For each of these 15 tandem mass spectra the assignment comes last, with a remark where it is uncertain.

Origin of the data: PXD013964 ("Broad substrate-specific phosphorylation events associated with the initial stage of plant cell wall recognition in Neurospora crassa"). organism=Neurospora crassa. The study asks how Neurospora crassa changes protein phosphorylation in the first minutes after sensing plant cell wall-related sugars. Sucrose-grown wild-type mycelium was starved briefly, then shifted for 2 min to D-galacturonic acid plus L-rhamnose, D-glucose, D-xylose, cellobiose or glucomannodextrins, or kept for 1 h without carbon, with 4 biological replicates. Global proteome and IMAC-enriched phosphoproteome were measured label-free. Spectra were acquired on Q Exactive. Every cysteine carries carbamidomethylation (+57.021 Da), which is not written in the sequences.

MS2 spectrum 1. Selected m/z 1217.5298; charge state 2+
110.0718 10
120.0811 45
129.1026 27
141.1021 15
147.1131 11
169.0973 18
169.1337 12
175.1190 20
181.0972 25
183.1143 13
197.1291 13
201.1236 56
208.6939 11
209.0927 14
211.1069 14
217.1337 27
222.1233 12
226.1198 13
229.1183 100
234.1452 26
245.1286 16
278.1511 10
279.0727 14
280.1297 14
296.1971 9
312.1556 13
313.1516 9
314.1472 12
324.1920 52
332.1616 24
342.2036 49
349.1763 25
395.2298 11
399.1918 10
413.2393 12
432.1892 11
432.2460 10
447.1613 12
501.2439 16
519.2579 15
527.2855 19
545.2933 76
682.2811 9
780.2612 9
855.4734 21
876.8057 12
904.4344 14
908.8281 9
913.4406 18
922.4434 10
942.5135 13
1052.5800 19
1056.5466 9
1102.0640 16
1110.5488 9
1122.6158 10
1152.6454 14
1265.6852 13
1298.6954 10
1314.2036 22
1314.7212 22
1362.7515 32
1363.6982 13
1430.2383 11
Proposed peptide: no peptide assigned

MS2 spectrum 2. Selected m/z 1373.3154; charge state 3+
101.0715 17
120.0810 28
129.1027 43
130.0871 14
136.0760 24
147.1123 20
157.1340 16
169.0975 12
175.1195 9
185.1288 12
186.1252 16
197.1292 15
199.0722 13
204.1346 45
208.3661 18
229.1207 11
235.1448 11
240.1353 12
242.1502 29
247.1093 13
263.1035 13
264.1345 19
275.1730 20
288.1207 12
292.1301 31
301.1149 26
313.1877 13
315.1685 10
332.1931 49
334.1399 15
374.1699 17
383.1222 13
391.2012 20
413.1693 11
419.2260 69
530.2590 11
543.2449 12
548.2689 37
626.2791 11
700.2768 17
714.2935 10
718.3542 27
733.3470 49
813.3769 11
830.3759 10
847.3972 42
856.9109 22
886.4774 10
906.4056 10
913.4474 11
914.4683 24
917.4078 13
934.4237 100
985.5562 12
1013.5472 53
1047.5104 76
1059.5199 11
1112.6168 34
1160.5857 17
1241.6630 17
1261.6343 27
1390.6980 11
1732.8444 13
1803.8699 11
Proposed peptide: unknown

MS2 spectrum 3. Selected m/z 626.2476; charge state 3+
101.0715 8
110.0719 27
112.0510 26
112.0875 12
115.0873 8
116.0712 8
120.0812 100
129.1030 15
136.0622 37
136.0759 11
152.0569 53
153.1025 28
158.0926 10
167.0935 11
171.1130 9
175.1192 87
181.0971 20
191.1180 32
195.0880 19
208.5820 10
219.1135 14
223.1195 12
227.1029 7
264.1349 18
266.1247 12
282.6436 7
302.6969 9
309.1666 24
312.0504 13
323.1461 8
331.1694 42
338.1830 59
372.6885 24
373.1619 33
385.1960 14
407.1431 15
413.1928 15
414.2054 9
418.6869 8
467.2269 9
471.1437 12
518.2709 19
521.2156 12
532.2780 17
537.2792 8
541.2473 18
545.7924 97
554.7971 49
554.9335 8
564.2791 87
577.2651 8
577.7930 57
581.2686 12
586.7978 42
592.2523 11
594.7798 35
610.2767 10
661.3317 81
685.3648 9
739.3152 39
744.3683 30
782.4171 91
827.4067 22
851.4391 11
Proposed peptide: FAGHQS(+79.97)EPTT(+79.97)PPEYR - very likely, 90%; alternatively FAGHQSEPT(+79.97)T(+79.97)PPEYR - long shot, 5%
Same sequence; the site is what is uncertain.
Bond coverage: 8 of 14
Ion assignments for the leading candidate:
  101.0715 immonium Q
  110.0719 immonium H
  112.0875 immonium R-NH3
  120.0812 immonium F
  136.0759 immonium Y
  158.0926 y1-NH3
  167.0935 internal-GH-CO
  175.1192 y1
  191.1180 a2
  195.0880 internal-GH
  219.1135 b2
  227.1029 internal-EP
  266.1247 internal-HQ
  282.6436 y4 2+
  323.1461 internal-GHQ
  331.1694 y5 2+
  338.1830 y2
  372.6885 y6-H3PO4 2+
  385.1960 a4
  413.1928 b4
  418.6869 b8-H3PO4 2+
  467.2269 y3
  541.2473 b5
  564.2791 y4
  610.2767 b6-H3PO4
  661.3317 y5
  739.3152 b7-H3PO4
  744.3683 y6-H3PO4

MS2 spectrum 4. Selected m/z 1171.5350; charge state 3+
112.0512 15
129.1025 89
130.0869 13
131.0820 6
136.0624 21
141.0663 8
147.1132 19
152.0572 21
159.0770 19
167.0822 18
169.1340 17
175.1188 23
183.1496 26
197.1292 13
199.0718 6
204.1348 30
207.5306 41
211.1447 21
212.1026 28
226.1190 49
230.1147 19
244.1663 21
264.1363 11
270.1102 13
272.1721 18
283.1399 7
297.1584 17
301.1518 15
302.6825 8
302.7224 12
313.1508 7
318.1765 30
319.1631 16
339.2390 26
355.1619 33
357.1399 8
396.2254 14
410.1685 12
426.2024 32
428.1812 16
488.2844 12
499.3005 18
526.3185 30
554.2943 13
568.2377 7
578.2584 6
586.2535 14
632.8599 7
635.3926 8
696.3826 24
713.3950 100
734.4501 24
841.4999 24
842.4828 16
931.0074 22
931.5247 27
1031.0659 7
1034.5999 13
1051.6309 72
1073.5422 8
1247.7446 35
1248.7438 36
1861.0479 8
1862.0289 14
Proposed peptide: none found

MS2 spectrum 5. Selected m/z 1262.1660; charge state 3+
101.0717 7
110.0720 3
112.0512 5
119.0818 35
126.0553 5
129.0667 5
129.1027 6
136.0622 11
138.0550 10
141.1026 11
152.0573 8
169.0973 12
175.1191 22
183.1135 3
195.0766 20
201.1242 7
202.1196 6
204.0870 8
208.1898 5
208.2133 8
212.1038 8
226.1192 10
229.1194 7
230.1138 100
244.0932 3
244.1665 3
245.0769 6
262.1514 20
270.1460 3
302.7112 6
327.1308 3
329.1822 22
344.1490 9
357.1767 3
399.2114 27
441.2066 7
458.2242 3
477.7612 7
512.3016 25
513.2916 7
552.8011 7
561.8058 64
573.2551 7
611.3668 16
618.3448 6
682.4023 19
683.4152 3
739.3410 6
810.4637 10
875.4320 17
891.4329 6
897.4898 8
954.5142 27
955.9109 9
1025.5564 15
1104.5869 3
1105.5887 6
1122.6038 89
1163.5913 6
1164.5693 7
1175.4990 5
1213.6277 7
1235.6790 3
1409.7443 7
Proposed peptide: TQVEDLDNS(+79.97)S(+79.97)DDES(+79.97)DIEAGDSSLPAGSQAVIHSR - likely, 80%; alternatively anything else - long shot, 20%
Ion assignments:
  101.0717 immonium Q
  110.0720 immonium H
  129.0667 internal-AG
  141.1026 internal-PA-CO
  169.0973 internal-PA
  175.1191 y1
  183.1135 internal-SL-H2O
  201.1242 internal-SL
  202.1196 a2
  212.1038 b2-H2O
  226.1192 internal-PAG
  229.1194 internal-VE
  230.1138 b2
  244.0932 internal-AGD
  245.0769 internal-ED
  262.1514 y2
  329.1822 b3
  344.1490 internal-VED
  357.1767 internal-QVE
  399.2114 y3
  441.2066 b4-NH3
  458.2242 b4
  477.7612 y9 2+
  512.3016 y4
  552.8011 y11-H2O 2+
  561.8058 y11 2+
  573.2551 b5
  611.3668 y5
  618.3448 y12 2+
  682.4023 y6
  683.4152 y6 iso1
  810.4637 y7
  891.4329 y18 2+
  897.4898 y8
  954.5142 y9
  1025.5564 y10
  1104.5869 y11-H2O
  1105.5887 y11-NH3
  1122.6038 y11
  1235.6790 y12
  1409.7443 y14

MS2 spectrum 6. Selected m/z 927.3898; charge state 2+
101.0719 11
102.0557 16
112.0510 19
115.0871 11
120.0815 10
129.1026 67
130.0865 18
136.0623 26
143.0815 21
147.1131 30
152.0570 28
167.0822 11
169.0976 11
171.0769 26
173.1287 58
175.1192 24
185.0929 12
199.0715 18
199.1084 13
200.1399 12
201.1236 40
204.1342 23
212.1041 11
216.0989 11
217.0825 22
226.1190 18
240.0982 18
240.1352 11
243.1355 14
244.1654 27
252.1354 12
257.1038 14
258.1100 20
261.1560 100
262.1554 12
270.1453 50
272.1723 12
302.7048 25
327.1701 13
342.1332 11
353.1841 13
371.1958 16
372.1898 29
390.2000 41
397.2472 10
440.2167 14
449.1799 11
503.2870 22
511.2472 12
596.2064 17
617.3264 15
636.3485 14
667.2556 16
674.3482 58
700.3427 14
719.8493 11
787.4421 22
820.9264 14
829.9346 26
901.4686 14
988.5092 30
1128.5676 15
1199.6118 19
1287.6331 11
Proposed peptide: none found

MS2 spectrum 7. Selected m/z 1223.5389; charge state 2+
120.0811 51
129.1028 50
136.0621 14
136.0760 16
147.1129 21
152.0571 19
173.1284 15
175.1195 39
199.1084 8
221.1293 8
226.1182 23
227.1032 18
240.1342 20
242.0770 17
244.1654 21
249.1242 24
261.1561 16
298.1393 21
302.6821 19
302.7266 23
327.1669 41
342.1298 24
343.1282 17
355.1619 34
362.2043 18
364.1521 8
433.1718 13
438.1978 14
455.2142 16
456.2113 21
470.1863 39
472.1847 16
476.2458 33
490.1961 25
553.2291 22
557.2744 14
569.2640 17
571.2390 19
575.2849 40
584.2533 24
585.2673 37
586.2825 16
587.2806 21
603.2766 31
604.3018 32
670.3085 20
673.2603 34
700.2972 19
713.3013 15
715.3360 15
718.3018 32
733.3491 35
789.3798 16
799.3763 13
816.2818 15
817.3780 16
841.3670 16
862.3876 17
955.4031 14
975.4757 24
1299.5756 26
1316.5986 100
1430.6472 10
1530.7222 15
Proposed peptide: no reliable match

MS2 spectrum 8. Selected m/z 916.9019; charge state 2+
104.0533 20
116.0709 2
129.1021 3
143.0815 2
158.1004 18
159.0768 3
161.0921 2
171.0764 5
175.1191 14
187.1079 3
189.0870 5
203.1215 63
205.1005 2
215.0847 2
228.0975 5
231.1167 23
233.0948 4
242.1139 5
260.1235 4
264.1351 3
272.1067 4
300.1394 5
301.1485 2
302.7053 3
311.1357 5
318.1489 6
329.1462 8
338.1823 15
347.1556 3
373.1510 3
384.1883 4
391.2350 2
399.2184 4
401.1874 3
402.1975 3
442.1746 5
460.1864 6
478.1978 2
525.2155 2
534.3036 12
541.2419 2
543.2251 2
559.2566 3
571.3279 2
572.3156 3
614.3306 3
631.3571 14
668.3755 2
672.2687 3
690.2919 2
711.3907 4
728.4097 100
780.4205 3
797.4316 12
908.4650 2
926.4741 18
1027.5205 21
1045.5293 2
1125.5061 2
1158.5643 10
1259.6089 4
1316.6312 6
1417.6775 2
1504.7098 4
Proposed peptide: MVSTGTMTES(+79.97)PPPVYR - near certain, 99%
Bond coverage: 8 of 15
Ion assignments:
  104.0533 immonium M
  159.0768 internal-TG
  161.0921 internal-ST-CO
  171.0764 internal-ST-H2O
  175.1191 y1
  187.1079 internal-VS
  189.0870 internal-ST
  203.1215 a2
  205.1005 internal-TM-CO
  215.0847 internal-TM-H2O
  231.1167 b2
  233.0948 internal-TM
  242.1139 internal-TGT-H2O
  260.1235 internal-TGT
  300.1394 b3-H2O
  301.1485 b3-H2O iso1
  318.1489 b3
  338.1823 y2
  347.1556 internal-STGT
  391.2350 internal-PPPV
  401.1874 b4-H2O
  534.3036 y4
  559.2566 b6-H2O
  614.3306 y5-NH3
  631.3571 y5
  690.2919 b7-H2O
  728.4097 y6
  797.4316 y7-H3PO4
  926.4741 y8-H3PO4
  1027.5205 y9-H3PO4
  1125.5061 y9
  1158.5643 y10-H3PO4
  1259.6089 y11-H3PO4
  1316.6312 y12-H3PO4
  1417.6775 y13-H3PO4
  1504.7098 y14-H3PO4

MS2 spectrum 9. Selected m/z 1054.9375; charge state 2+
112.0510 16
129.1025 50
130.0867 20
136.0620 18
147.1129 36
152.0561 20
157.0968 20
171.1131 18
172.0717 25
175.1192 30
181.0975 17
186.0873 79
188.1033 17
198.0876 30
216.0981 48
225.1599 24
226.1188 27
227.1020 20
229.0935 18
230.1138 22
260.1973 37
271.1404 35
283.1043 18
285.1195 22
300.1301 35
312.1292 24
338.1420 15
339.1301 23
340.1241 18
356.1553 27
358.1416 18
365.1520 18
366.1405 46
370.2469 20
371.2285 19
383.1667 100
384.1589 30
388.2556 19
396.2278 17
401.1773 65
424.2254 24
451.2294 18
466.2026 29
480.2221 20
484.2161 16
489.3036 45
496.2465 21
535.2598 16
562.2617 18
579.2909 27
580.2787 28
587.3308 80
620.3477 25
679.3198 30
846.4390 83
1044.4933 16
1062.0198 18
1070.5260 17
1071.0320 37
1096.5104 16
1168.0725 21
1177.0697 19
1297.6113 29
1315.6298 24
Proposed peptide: no reliable match

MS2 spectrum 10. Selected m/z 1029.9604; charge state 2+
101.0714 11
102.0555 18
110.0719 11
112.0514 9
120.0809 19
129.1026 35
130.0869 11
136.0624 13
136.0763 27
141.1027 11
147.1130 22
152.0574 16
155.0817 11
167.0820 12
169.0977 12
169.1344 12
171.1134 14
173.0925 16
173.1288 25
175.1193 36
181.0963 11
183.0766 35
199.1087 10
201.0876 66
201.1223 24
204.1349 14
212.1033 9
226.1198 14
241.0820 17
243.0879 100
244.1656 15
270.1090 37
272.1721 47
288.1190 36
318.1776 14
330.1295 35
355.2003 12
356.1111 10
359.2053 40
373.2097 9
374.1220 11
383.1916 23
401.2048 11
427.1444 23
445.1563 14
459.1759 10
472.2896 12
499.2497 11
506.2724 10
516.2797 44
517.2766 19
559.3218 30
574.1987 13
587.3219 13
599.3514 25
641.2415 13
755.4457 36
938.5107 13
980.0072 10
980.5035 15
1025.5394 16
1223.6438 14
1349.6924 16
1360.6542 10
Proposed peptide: AESLLGS(+79.97)PTSGGS(+79.97)PVSLSPR - very likely, 95%
Bond coverage: 9 of 19
Ion assignments:
  102.0555 immonium E
  173.0925 a2
  175.1193 y1
  183.0766 b2-H2O
  201.0876 b2
  270.1090 b3-H2O
  272.1721 y2
  288.1190 b3
  359.2053 y3
  373.2097 a4
  383.1916 b4-H2O
  401.2048 b4
  472.2896 y4
  559.3218 y5
  755.4457 y7
  938.5107 y10-H3PO4
  1025.5394 y11-H3PO4
  1223.6438 y13-H3PO4

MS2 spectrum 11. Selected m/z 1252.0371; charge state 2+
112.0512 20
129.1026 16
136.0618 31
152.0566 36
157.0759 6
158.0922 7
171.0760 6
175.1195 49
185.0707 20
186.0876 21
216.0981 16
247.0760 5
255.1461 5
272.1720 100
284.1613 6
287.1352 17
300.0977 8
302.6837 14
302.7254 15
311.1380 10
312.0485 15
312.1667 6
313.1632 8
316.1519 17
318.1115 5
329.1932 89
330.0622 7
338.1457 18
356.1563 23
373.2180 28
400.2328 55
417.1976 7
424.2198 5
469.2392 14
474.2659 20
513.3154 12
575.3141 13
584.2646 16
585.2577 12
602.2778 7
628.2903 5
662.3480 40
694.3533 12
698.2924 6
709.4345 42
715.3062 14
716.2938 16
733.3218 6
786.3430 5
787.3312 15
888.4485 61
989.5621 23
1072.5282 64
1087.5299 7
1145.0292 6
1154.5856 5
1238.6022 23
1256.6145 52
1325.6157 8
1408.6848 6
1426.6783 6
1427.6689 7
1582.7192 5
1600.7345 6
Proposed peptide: no peptide assigned

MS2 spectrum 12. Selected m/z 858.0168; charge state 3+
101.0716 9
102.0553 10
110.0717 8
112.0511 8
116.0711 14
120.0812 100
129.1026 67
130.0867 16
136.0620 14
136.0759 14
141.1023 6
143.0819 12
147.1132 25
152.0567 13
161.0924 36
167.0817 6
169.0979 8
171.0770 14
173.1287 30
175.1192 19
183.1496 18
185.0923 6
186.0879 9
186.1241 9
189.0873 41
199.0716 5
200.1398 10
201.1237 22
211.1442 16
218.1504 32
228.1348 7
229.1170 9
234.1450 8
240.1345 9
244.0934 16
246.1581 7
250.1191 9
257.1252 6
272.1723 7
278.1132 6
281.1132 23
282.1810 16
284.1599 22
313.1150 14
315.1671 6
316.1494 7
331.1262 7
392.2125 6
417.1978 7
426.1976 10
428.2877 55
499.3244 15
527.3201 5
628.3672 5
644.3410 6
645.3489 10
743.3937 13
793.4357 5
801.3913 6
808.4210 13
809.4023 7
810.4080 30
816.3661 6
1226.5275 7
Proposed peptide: unassigned

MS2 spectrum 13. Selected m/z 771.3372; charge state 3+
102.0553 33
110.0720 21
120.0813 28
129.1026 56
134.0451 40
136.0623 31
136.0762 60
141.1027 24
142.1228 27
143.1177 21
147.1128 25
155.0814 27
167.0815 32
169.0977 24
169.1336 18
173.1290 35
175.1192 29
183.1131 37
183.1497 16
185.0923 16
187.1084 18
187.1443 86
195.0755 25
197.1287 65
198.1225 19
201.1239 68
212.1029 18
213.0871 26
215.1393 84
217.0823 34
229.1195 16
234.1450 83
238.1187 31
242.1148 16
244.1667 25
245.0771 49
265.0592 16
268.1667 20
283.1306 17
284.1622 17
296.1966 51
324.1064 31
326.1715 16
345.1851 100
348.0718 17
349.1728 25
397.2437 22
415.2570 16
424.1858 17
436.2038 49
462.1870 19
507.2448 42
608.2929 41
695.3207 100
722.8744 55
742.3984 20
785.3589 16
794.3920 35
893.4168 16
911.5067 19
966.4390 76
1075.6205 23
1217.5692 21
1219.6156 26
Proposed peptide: no reliable match

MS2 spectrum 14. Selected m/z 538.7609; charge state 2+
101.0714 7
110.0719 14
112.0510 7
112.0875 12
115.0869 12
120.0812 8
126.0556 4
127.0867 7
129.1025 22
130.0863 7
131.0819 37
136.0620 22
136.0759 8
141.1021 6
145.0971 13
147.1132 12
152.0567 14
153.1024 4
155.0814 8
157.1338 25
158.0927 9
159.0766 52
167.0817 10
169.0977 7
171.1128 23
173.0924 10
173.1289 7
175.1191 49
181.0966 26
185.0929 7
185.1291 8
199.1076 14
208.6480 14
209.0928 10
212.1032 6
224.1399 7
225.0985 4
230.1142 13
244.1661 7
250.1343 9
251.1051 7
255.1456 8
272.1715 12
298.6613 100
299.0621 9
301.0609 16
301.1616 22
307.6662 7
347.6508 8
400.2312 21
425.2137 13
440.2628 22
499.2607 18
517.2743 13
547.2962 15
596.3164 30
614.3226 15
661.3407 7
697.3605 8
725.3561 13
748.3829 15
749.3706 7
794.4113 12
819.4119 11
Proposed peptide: ALPT(+79.97)PPTGSR - likely, 70%; alternatively ALPTPPTGS(+79.97)R - long shot, 25%
Same sequence; the site is what is uncertain.
Ion assignments for the leading candidate:
  112.0875 immonium R-NH3
  157.1338 a2
  158.0927 y1-NH3
  175.1191 y1
  185.1291 b2
  250.1343 y5-H2O 2+
  298.6613 y6-H2O 2+
  301.1616 y3-H2O
  307.6662 y6 2+
  499.2607 y5-H2O
  517.2743 y5
  596.3164 y6-H2O
  614.3226 y6
  697.3605 y7-H3PO4
  794.4113 y8-H3PO4

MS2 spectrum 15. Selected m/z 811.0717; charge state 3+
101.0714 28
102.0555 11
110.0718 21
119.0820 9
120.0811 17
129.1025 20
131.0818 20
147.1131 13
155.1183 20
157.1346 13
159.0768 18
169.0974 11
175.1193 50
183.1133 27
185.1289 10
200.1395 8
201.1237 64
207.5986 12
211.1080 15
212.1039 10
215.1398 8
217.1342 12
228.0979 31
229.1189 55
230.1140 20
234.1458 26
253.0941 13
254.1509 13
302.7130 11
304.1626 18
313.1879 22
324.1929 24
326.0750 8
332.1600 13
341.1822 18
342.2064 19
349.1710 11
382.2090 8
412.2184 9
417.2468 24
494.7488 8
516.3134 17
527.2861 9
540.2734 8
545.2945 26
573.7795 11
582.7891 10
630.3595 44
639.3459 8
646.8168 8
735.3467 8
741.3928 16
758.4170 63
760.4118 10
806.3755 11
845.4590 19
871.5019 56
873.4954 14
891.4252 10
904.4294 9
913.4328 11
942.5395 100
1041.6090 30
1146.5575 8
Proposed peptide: SAS(+79.97)IAQVHDTATQVALQNVIER - very likely, 85%; alternatively S(+79.97)ASIAQVHDTATQVALQNVIER - long shot, 10%
Same sequence; the site is what is uncertain.
Bond coverage: 11 of 21
Ion assignments for the leading candidate:
  101.0714 immonium Q
  102.0555 immonium E
  110.0718 immonium H
  131.0818 a2
  157.1346 internal-IA-CO
  159.0768 b2
  175.1193 y1
  185.1289 internal-IA
  212.1039 internal-TQ-H2O
  228.0979 b3-H3PO4
  230.1140 internal-TQ
  253.0941 internal-HD
  304.1626 y2
  313.1879 internal-IAQ
  324.1929 internal-VIE-H2O
  326.0750 b3
  341.1822 b4-H3PO4
  342.2064 internal-VIE
  412.2184 b5-H3PO4
  417.2468 y3
  516.3134 y4
  540.2734 b6-H3PO4
  582.7891 b12-H3PO4 2+
  630.3595 y5
  639.3459 b7-H3PO4
  646.8168 b13-H3PO4 2+
  741.3928 y6-NH3
  758.4170 y6
  871.5019 y7
  942.5395 y8
  1041.6090 y9